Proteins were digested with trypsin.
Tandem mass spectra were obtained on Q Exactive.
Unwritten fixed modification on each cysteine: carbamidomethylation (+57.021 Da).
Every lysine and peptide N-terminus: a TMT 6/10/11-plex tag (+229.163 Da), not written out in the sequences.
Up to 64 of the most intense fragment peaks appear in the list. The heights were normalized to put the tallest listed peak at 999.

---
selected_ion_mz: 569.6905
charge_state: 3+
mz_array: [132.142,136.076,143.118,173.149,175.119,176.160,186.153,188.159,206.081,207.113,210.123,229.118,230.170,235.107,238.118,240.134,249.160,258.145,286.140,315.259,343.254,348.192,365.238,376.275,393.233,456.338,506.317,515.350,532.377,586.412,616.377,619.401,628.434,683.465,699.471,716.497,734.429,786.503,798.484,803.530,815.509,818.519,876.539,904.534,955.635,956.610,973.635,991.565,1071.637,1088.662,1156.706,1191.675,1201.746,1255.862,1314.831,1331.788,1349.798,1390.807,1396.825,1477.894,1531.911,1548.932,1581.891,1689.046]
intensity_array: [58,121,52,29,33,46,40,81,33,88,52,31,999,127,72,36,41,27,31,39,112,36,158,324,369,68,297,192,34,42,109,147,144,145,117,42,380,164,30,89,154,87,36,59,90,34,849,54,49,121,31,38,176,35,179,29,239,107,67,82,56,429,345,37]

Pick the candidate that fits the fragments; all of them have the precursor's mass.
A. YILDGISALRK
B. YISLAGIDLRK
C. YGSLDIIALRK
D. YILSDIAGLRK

(A)

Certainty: 99%
Fragment matches: [(136.08, "Y immonium"), (229.12, "int. LD"), (230.17, "cleaved tag"), (240.13, "int. GIS-H2O"), (258.15, "int. GIS"), (286.14, "int. LDG"), (365.24, "a1"), (376.28, "y1"), (393.23, "b1"), (506.32, "b2"), (515.35, "y2-NH3"), (532.38, "y2"), (619.40, "b3"), (628.43, "y3-NH3"), (699.47, "y4-NH3"), (716.50, "y4"), (734.43, "b4"), (786.50, "y5-NH3"), (803.53, "y5"), (876.54, "a6"), (904.53, "b6"), (956.61, "y7-NH3"), (973.64, "y7"), (991.57, "b7"), (1071.64, "y8-NH3"), (1088.66, "y8"), (1201.75, "y9"), (1314.83, "y10"), (1331.79, "b10")]